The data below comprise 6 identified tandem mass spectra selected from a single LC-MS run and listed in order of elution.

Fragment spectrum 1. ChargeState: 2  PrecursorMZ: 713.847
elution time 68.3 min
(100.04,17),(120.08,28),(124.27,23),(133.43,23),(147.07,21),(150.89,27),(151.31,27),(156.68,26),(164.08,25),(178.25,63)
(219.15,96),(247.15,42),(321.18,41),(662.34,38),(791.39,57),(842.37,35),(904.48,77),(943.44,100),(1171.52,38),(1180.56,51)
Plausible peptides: {"FVEM[Oxidation]IENQVSSK": "90%"}
Modifications: oxidation on M4 | Calculated monoisotopic mass: 1425.6810 Da | Cleavages seen: 5 of 11 | Neutral mass: 1425.679 Da
Ions assigned: [(120.08, "Imm-F"), (219.15, "a2"), (247.15, "b2"), (321.18, "y3"), (662.34, "y6"), (791.39, "y7"), (904.48, "y8"), (1180.56, "y10")]

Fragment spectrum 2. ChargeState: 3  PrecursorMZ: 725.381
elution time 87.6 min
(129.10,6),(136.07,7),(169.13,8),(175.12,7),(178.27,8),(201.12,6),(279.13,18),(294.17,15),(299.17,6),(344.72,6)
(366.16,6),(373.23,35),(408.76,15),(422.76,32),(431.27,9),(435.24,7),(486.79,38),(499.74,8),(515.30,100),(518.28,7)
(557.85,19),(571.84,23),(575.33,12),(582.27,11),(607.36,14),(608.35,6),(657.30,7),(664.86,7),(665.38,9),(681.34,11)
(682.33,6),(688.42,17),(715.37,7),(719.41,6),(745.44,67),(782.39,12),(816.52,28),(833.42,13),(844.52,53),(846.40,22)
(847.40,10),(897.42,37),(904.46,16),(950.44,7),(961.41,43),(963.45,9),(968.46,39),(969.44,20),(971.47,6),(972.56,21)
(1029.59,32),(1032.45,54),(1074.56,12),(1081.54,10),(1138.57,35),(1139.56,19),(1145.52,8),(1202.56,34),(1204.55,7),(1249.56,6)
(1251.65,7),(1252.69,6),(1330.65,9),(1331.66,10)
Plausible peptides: {"HRPIALGVQGLADTYM[Oxidation]M[Oxidation]LR": "99%"}
Modifications: oxidation on M16 and oxidation on M17 | Calculated monoisotopic mass: 2173.1136 Da | Cleavages seen: 12 of 18 | Neutral mass: 2173.121 Da
Ions assigned: [(136.07, "Imm-Y"), (175.12, "y1"), (294.17, "b2"), (299.17, "internal QGL"), (344.72, "b6^2+"), (373.23, "b7^2+"), (422.76, "b8^2+"), (435.24, "y3"), (486.79, "b9^2+"), (515.30, "b10^2+"), (571.84, "b11^2+"), (582.27, "y4"), (607.36, "b12^2+"), (657.30, "y11-NH3^2+"), (664.86, "b13^2+"), (681.34, "y5-CH4SO"), (688.42, "b6"), (745.44, "b7"), (816.52, "a8"), (844.52, "b8"), (897.42, "y7-CH4SO"), (961.41, "y7"), (972.56, "b9"), (1029.59, "b10"), (1032.45, "y8"), (1145.52, "y9"), (1202.56, "y10")]

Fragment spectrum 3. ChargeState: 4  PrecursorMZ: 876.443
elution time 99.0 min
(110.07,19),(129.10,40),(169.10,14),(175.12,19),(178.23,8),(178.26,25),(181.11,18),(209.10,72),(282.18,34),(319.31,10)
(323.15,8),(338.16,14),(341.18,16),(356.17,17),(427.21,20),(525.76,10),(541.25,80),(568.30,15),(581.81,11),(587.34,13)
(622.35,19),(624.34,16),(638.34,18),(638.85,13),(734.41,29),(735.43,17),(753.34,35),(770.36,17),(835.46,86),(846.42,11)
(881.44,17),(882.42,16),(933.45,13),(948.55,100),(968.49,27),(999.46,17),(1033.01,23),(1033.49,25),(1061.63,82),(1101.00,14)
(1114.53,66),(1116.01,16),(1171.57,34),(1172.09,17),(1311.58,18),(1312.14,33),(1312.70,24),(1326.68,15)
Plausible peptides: {"HAFANPDKPALIYEADDESDNKIITFGELLR": "99%"}
Modifications: none | Calculated monoisotopic mass: 3501.7416 Da | Cleavages seen: 17 of 30 | Neutral mass: 3501.743 Da
Ions assigned: [(110.07, "Imm-H"), (169.10, "internal PA"), (175.12, "y1"), (181.11, "a2"), (209.10, "b2"), (282.18, "internal PAL"), (338.16, "b3-H2O"), (341.18, "internal PDK"), (356.17, "b3"), (427.21, "b4"), (541.25, "b5"), (581.81, "b11^2+"), (587.34, "y5"), (622.35, "internal PDKPAL"), (638.34, "b12^2+"), (734.41, "y6"), (753.34, "b7"), (835.46, "y7"), (881.44, "b8"), (948.55, "y8"), (968.49, "y17^2+"), (999.46, "b18^2+"), (1033.01, "y18^2+"), (1061.63, "y9"), (1114.53, "y19^2+")]

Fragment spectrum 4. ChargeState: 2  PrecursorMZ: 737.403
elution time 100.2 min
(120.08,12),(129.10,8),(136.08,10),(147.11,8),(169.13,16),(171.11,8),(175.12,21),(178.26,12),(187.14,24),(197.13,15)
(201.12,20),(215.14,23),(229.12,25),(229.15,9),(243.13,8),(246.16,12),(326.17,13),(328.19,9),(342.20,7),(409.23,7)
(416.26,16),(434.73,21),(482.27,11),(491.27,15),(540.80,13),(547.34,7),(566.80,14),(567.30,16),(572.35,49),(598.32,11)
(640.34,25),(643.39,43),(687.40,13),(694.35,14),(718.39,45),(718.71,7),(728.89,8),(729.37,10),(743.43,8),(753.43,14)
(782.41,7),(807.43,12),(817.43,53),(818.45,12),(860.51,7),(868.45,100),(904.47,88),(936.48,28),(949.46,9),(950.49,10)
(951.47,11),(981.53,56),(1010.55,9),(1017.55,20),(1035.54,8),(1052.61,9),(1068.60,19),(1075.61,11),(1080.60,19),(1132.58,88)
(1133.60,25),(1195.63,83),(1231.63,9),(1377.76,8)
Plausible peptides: {"IDIPVELALM[Oxidation]TSR": "99%"}
Modifications: oxidation on M10 | Calculated monoisotopic mass: 1472.7909 Da | Cleavages seen: 7 of 12 | Neutral mass: 1472.791 Da
Ions assigned: [(175.12, "y1"), (201.12, "a2"), (229.12, "b2"), (342.20, "b3"), (566.80, "y10^2+"), (567.30, "y10^2+ iso1"), (694.35, "y6"), (728.89, "p-NH3^2+"), (807.43, "y7"), (936.48, "y8"), (1017.55, "y9-H2O"), (1035.54, "y9"), (1068.60, "y10-CH4SO"), (1132.58, "y10")]

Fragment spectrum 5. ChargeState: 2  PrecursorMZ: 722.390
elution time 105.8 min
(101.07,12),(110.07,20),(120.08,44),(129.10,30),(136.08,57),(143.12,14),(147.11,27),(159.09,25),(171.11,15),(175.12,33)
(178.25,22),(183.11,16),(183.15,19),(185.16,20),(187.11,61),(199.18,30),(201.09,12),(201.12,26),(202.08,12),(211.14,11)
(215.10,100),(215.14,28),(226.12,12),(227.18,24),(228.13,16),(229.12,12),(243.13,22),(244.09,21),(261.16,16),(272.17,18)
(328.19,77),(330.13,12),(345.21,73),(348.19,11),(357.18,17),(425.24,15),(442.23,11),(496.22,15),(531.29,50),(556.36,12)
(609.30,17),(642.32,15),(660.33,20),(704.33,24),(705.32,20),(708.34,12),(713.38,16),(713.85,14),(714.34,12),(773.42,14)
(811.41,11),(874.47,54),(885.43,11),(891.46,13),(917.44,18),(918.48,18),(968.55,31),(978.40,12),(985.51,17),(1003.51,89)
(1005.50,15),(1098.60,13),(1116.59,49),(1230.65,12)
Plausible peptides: {"DVLLETLEWPTK": "99%"}
Modifications: none | Calculated monoisotopic mass: 1442.7657 Da | Cleavages seen: 9 of 11 | Neutral mass: 1442.765 Da
Ions assigned: [(129.10, "y1-H2O"), (147.11, "y1"), (159.09, "Imm-W"), (187.11, "a2"), (199.18, "internal LL-CO"), (215.10, "b2"), (215.14, "internal TL"), (227.18, "internal LL"), (243.13, "internal LE"), (328.19, "b3"), (345.21, "y3"), (531.29, "y4"), (642.32, "y5-H2O"), (660.33, "y5"), (713.38, "p-H2O^2+"), (773.42, "y6"), (874.47, "y7"), (1003.51, "y8"), (1116.59, "y9")]

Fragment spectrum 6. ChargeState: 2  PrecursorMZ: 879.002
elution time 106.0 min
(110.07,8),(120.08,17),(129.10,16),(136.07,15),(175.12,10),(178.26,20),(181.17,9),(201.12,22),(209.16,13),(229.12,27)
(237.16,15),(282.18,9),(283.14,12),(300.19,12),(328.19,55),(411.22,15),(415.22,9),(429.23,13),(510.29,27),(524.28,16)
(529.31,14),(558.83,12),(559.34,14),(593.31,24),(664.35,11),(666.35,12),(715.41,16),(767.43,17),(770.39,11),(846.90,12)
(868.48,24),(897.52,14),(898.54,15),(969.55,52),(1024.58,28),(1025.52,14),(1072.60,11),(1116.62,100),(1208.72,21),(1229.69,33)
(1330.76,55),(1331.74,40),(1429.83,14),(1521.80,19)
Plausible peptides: {"IDVVTIFTTHATLLGR": "99%"}
Modifications: none | Calculated monoisotopic mass: 1755.9883 Da | Cleavages seen: 8 of 15 | Neutral mass: 1755.989 Da
Ions assigned: [(110.07, "Imm-H"), (120.08, "Imm-F"), (175.12, "y1"), (201.12, "a2"), (229.12, "b2"), (300.19, "a3"), (328.19, "b3"), (415.22, "internal DVVT"), (510.29, "b5-H2O"), (715.41, "y13^2+"), (868.48, "y8"), (969.55, "y9"), (1116.62, "y10"), (1229.69, "y11"), (1330.76, "y12"), (1429.83, "y13")]

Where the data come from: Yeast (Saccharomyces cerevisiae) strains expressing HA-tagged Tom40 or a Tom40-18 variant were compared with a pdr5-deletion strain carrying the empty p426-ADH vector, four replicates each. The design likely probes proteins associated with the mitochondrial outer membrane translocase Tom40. The sample: organism: Saccharomyces cerevisiae. Protease used: trypsin. The peptide ions were fragmented by HCD.